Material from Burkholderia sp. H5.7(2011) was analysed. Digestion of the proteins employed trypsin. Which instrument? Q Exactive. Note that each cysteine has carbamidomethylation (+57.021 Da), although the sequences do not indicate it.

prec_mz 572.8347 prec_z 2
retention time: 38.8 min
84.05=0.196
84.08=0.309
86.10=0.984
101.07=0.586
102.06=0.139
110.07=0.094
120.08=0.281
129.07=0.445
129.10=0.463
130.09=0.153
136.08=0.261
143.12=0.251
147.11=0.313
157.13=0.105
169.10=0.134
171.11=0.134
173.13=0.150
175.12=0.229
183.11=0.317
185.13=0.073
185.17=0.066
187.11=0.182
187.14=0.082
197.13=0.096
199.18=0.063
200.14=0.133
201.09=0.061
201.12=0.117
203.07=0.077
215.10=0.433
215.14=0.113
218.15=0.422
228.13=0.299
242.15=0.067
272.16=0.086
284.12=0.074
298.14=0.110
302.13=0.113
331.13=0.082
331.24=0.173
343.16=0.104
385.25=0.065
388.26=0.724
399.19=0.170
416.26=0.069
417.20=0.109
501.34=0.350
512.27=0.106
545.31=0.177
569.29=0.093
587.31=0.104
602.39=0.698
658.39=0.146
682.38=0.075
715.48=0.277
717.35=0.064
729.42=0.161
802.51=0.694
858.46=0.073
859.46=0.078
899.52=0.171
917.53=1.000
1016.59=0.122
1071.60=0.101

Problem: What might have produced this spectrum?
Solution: GAVDSLTIGLAK, 99%

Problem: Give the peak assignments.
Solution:
84.08,imm. K-17
86.10,imm. L/I
101.07,a2
129.07,b2
129.10,y1-18
130.09,y1-17
143.12,AV-28 internal
147.11,y1
157.13,LA-28 internal
171.11,AV internal
185.13,LA internal
187.11,VD-28 internal
187.14,LT-28 internal
197.13,LT-18 internal
200.14,a3
201.12,y2-17
203.07,DS internal
215.10,VD internal
215.14,LT internal
218.15,y2
228.13,b3
242.15,GLA internal
272.16,TIG internal
284.12,VDS-18 internal
302.13,VDS internal
331.24,y3
343.16,b4
385.25,LTIG internal
388.26,y4
417.20,DSLT internal
501.34,y5
602.39,y6
715.48,y7
802.51,y8
899.52,y9-18
917.53,y9
1016.59,y10

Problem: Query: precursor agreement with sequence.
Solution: Error +4.3 ppm vs. calculated m/z 572.8322.

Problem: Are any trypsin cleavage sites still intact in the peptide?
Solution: No site was missed.

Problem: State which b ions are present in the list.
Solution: b2, b3 and b4.

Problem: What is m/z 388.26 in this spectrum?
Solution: The peak at m/z 388.26 comes from y4, that is, the last 4 residues (GLAK), charge 1+.